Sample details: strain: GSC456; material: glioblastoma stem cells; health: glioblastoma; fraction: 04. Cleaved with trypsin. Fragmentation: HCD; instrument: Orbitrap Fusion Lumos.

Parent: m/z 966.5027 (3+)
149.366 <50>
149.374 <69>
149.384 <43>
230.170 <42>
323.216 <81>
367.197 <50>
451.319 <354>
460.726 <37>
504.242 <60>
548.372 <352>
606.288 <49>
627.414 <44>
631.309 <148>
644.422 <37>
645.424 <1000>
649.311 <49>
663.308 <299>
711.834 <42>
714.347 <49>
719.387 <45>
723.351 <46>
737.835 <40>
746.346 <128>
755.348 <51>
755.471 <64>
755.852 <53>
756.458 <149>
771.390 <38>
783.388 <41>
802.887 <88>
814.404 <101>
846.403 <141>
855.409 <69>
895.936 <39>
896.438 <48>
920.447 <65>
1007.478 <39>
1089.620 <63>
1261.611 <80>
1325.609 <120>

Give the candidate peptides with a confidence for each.
  [+304.2071]-M[+15.9949]ETTHSFGNPSISVSTQQPPK[+304.2071]: firm, 99%

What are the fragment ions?
451.319 y1+ +K[+304.2071]
548.372 y2+ +P
645.424 y3+ +P
323.216 y3++
1089.620 y7+
783.388 b4+
920.447 b5+ +H
460.726 b5++
1007.478 b6+ +S
504.242 b6++
606.288 b8++ +FG
1325.609 b9+ +N
663.308 b9++
711.834 b10++ +P
755.348 b11++ +S
855.409 b13++ +IS
627.414 y3-H2O+
755.471 y4-H2O+
756.458 y4-NH3+
719.387 b4-CH4SO+
1261.611 b9-CH4SO+
746.346 b11-H2O++
802.887 b12-H2O++
846.403 b13-H2O++
895.936 b14-H2O++
896.438 b14-NH3++
755.852 b11++ iso1

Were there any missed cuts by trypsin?
None.

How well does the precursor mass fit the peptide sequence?
The m/z should be 966.5035 in theory, so the error is -0.8 ppm.

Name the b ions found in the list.
b4, b5, b6, b8, b9, b10, b11 and b13.

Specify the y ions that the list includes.
y1, y2, y3 and y7.